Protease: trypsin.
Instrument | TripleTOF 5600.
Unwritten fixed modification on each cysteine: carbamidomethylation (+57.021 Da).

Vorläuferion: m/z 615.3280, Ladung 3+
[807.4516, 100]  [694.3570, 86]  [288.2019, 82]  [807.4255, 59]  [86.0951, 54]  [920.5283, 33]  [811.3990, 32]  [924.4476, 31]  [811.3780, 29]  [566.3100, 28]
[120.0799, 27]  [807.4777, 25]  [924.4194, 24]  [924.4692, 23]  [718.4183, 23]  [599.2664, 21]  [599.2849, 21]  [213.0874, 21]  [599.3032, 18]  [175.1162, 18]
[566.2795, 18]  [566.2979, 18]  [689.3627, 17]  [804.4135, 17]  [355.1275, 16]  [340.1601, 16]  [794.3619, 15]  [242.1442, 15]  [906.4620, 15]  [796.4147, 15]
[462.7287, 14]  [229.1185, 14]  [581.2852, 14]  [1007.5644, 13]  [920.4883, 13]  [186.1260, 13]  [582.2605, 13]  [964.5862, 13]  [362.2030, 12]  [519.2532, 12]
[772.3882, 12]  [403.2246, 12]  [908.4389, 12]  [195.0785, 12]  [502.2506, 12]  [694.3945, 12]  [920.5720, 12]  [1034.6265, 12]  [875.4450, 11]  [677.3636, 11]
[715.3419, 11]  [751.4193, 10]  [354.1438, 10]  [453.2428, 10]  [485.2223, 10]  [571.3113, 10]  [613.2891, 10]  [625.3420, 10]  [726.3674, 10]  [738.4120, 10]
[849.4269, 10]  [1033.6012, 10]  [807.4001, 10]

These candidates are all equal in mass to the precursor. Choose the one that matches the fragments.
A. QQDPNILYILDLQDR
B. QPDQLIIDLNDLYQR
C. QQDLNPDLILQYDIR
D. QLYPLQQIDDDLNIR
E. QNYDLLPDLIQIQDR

Result: C, QQDLNPDLILQYDIR.

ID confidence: 0.99
Ion assignments: 175.1162 -> y1, 288.2019 -> y2, 403.2246 -> y3, 566.2979 -> y4, 694.3570 -> y5, 807.4255 -> y6, 920.5283 -> y7, 1033.6012 -> y8, 599.2849 -> b5, 924.4476 -> b8, 566.3100 -> y9-NH3++, 354.1438 -> b3-H2O, 355.1275 -> b3-NH3, 582.2605 -> b5-NH3, 86.0951 -> immonium L/I